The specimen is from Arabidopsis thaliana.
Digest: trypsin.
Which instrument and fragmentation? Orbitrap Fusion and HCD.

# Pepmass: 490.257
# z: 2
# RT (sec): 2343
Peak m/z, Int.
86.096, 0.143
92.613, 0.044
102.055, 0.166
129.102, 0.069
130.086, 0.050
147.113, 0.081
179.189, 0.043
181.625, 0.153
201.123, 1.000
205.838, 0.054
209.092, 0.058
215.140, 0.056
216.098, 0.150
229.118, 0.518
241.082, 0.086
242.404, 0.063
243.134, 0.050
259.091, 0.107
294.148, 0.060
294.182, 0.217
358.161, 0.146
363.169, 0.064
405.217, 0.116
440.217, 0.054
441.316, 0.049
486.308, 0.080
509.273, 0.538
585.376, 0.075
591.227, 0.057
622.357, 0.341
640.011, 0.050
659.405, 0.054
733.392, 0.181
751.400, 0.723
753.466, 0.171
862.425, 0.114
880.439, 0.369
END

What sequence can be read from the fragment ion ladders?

Precursor m/z 490.257 at 2+ works out to 978.499 Da neutral mass.

y-ion ladder, read starting at the C-terminus, from H2O plus a proton (19.018):
y1 147.113: +128.095 = K
y2 294.182: +147.069 = F
y4 509.273: +215.091 = tentatively N + T, or Q + S, order unknown
y5 622.357: +113.084 = L/I
y6 751.400: +129.043 = E
y7 880.439: +129.039 = E
What is left from the last y ion to MH+: 99.07 = V

b series, reading in from the N-terminus, initial value a proton (1.007):
b2 229.118: +228.111 = tentatively D + L/I, or E + V, or M + P, order unknown
b3 358.161: +129.043 = E

So far the sequence reads VEEL<215.091>FK, with masses in place of the unread parts. L = Leu or Ile.

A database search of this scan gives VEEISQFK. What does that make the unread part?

The gap of 215.091 is SQ, calculated 215.091.
Peptide mass: 978.502 Da (calculated).

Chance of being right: 0.99
Marked peaks: 86.096 (imm L/I) | 102.055 (imm E) | 129.102 (y1-H2O) | 130.086 (y1-NH3) | 147.113 (y1) | 201.123 (a2) | 215.140 (internal EI-CO) | 216.098 (internal SQ) | 229.118 (b2) | 241.082 (internal EE-H2O) | 243.134 (internal EI) | 259.091 (internal EE) | 294.182 (y2) | 358.161 (b3) | 363.169 (internal SQF) | 405.217 (y3-NH3) | 509.273 (y4) | 622.357 (y5) | 733.392 (y6-H2O) | 751.400 (y6) | 862.425 (y7-H2O) | 880.439 (y7)